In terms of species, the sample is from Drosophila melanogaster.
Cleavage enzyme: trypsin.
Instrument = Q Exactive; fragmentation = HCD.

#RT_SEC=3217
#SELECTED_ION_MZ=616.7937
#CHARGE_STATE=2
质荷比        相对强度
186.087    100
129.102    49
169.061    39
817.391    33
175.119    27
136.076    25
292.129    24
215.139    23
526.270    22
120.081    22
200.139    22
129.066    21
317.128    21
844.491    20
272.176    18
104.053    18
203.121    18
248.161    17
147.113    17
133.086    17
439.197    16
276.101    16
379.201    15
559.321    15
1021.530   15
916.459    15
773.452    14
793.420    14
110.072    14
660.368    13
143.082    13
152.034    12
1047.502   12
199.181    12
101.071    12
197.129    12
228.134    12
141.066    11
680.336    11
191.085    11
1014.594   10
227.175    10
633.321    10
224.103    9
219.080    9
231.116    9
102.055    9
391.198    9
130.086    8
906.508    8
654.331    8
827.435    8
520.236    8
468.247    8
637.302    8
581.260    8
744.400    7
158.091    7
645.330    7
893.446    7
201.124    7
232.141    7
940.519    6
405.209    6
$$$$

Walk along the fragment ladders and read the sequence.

Neutral precursor mass: 1231.573 Da, from m/z 616.7937 at charge 2+.

We read the y series from the C-terminus, starting from water plus a proton (19.018):
y1 147.113: +128.095 = K
y2 248.161: +101.048 = T
y3 379.201: +131.040 = M
y4 526.270: +147.069 = F
y5 654.331: +128.061 = Q
y6 817.391: +163.060 = Y
y7 916.459: +99.068 = V
y8 1047.502: +131.043 = M
Delta (MH+ - last y): 185.08 = tentatively A + N, or G + Q, order unknown

Starting from a proton (1.007), the b series reads from the N-terminus:
b2 186.087: +185.080 = tentatively A + N, or G + Q, order unknown
b3 317.128: +131.041 = M

What the steps support is [185.080 Da]MVYQFMTK; they leave the rest open.

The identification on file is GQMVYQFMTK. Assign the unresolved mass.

GQ weighs 185.080, for the gap of 185.080.
The peptide's calculated mass is 1231.573 Da.

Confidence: firm
Peaks accounted for: 147.113 [y1], 248.161 [y2], 379.201 [y3], 526.270 [y4], 654.331 [y5], 817.391 [y6], 916.459 [y7], 1047.502 [y8], 186.087 [b2], 317.128 [b3], 129.102 [y1-H2O], 130.086 [y1-NH3], 637.302 [y5-NH3], 169.061 [b2-NH3], 158.091 [a2], 391.198 [int(VYQ)], 439.197 [int(YQF)], 101.071 [Imm-Q], 104.053 [Imm-M], 120.081 [Imm-F], 136.076 [Imm-Y]